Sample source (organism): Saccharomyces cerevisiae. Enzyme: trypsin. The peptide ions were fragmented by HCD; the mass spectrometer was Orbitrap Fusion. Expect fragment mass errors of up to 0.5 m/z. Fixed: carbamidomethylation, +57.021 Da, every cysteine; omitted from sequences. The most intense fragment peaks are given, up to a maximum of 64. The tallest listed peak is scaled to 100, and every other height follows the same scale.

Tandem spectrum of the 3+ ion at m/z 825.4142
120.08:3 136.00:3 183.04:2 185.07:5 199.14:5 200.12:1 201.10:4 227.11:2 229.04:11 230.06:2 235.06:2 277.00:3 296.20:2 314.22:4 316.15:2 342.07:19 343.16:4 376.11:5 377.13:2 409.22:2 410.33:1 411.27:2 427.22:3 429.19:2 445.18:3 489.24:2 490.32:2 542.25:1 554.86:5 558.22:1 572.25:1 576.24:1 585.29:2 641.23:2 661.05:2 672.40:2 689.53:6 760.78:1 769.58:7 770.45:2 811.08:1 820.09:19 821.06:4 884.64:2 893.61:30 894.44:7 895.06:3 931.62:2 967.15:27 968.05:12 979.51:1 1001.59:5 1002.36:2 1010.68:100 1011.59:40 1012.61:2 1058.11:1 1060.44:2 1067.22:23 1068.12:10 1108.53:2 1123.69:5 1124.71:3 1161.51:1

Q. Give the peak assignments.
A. 185.07 (y1), 490.32 (y7++), 554.86 (y8++), 661.05 (y10++), 769.58 (y12++), 820.09 (y13++), 893.61 (y14++), 967.15 (y15++), 1010.68 (y16++), 1067.22 (y17++), 1123.69 (y18++), 229.04 (b2), 342.07 (b3), 1001.59 (y16-H2O++), 201.10 (a2), 314.22 (a3), 427.22 (a4), 120.08 (F immonium)

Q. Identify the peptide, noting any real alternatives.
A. LDLISFFTCGPDEVR(+10)EWTIR(+10)
Estimated confidence: 0.99

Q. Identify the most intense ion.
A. The signal at m/z 1010.68 is annotated y16++: the last 16 residues (SFFTCGPDEVREWTIR), charge 2+.

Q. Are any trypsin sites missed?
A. None.

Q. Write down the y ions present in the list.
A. y1, y7, y8, y10, y12, y13, y14, y15, y16, y17 and y18.